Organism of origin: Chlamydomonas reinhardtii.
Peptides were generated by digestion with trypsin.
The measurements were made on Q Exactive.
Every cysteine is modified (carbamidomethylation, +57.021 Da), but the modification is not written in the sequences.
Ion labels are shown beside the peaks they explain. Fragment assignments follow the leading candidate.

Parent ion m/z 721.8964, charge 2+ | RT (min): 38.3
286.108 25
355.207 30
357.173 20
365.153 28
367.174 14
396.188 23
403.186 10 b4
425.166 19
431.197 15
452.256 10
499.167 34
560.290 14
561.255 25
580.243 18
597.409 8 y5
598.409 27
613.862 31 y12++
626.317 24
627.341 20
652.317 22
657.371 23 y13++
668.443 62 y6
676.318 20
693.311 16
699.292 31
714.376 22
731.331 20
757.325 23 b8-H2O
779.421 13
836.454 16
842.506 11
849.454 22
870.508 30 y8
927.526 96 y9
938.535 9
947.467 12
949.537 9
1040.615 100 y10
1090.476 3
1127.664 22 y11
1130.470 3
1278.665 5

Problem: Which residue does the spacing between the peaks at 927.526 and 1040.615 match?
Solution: The residue mass of leucine or isoleucine (L/I) is 113.084, which matches the gap of 113.089.

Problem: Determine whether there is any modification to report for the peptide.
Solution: No modifications to list.

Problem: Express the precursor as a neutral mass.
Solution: With 1.00728 as the proton mass, (m/z − 1.00728) × 2 = 1441.778 Da.

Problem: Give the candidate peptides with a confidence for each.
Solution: ESVSLGSDAPLLVR [99%]

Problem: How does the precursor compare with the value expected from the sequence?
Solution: The error is +0.4 ppm relative to the theoretical m/z of 721.8961.